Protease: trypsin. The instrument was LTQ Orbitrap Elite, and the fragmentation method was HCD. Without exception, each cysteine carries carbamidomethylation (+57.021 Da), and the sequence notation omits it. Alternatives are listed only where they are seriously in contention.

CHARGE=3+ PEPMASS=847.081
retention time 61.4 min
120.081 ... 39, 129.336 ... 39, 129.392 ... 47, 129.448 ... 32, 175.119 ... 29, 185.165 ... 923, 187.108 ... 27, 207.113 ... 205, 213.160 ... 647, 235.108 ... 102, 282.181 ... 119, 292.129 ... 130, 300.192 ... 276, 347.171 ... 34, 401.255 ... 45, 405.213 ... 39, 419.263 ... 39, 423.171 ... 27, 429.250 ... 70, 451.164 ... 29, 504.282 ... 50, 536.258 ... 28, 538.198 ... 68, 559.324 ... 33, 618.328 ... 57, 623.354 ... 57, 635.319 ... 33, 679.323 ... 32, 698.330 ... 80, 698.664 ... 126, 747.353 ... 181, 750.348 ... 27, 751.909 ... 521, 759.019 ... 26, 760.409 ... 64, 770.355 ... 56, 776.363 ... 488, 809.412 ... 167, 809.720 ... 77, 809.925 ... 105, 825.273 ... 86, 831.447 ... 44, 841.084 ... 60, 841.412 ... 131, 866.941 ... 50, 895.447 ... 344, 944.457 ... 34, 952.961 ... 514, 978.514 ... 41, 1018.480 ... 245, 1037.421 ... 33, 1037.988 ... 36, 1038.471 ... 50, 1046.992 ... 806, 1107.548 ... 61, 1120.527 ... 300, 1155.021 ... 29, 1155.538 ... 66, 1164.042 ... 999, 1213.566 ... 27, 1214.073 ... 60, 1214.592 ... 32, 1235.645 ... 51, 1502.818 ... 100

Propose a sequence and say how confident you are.
LVSFGMDGDDPAVKEFAHTLYAR, probability 99%

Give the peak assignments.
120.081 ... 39 imm. F, 129.336 ... 39 ?, 129.392 ... 47 ?, 129.448 ... 32 ?, 175.119 ... 29 y1, 185.165 ... 923 a2, 187.108 ... 27 internal VS, 207.113 ... 205 internal SF-CO, 213.160 ... 647 b2, 235.108 ... 102 internal SF, 282.181 ... 119 b3-H2O, 292.129 ... 130 internal SFG, 300.192 ... 276 b3, 347.171 ... 34 ?, 401.255 ... 45 ?, 405.213 ... 39 internal KEF, 419.263 ... 39 ?, 423.171 ... 27 internal SFGM, 429.250 ... 70 b4-H2O, 451.164 ... 29 internal FGMD, 504.282 ... 50 b5, 536.258 ... 28 ?, 538.198 ... 68 ?, 559.324 ... 33 ?, 618.328 ... 57 y10++, 623.354 ... 57 y5, 635.319 ... 33 b6, 679.323 ... 32 ?, 698.330 ... 80 ?, 698.664 ... 126 ?, 747.353 ... 181 y20+++, 750.348 ... 27 b7, 751.909 ... 521 y13++, 759.019 ... 26 ?, 760.409 ... 64 y6, 770.355 ... 56 ?, 776.363 ... 488 y21+++, 809.412 ... 167 ?, 809.720 ... 77 ?, 809.925 ... 105 ?, 825.273 ... 86 ?, 831.447 ... 44 y7, 841.084 ... 60 prec-H2O+++, 841.412 ... 131 prec-NH3+++, 866.941 ... 50 y15++, 895.447 ... 344 y16++, 944.457 ... 34 ?, 952.961 ... 514 y17++, 978.514 ... 41 y8, 1018.480 ... 245 y18++, 1037.421 ... 33 b10, 1037.988 ... 36 y19-H2O++, 1038.471 ... 50 y19-NH3++, 1046.992 ... 806 y19++, 1107.548 ... 61 y9, 1120.527 ... 300 y20++, 1155.021 ... 29 ?, 1155.538 ... 66 y21-NH3++, 1164.042 ... 999 y21++, 1213.566 ... 27 y22++, 1214.073 ... 60 y22++ iso1, 1214.592 ... 32 ?, 1235.645 ... 51 y10, 1502.818 ... 100 y13